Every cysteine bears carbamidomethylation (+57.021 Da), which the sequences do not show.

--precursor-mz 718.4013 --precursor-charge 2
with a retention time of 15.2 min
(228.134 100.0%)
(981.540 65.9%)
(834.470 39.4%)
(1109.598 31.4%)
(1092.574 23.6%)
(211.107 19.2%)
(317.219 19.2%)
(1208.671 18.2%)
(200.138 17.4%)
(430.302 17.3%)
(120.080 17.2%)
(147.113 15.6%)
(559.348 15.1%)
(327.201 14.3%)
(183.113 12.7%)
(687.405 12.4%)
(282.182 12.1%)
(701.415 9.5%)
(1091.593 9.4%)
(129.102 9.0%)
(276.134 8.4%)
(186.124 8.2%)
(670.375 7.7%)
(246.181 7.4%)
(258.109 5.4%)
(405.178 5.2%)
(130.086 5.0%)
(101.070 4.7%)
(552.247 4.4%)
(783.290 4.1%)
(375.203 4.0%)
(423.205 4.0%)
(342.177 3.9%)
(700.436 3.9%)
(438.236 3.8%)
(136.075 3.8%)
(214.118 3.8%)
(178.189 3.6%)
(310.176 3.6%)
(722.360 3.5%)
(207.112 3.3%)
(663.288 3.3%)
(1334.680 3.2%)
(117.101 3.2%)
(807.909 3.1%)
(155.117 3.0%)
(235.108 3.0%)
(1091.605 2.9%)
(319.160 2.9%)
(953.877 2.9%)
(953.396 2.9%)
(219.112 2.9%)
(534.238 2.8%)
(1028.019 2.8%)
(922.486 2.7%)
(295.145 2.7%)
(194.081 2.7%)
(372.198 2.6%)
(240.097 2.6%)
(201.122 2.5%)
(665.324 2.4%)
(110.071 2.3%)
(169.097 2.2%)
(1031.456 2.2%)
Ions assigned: 147.113 y1 +K, 317.219 y3 +GL, 430.302 y4 +L, 559.348 y5 +E, 687.405 y6 +Q, 834.470 y7 +F, 981.540 y8 +F, 1109.598 y9 +Q, 1208.671 y10 +V, 228.134 b2 +LN, 327.201 b3 +V, 129.102 y1-H2O, 130.086 y1-NH3, 670.375 y6-NH3, 1091.593 y9-H2O, 1092.574 y9-NH3, 211.107 b2-NH3, 310.176 b3-NH3, 438.236 b4-NH3, 200.138 a2, 186.124 internal NV-CO, 214.118 internal NV, 240.097 internal QE-H2O, 258.109 internal QE, 276.134 internal QF, 295.145 internal FF, 342.177 internal NVQ, 375.203 internal VQF, 405.178 internal FQE, 423.205 internal QFF, 552.247 internal FFQE, 101.070 imm(Q), 120.080 imm(F)
What it could be:
1. LNVQFFQELGLK 99%
Modifications: none
Formula: C68H106N16O18
Monoisotopic mass: 1434.7871 Da
Precursor error: +0.7 ppm
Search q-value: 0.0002

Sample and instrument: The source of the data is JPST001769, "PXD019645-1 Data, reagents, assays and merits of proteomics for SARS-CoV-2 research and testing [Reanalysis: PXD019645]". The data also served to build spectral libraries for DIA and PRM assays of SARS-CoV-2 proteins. Proteins were digested with trypsin. Tandem mass spectra were obtained on Orbitrap Fusion Lumos.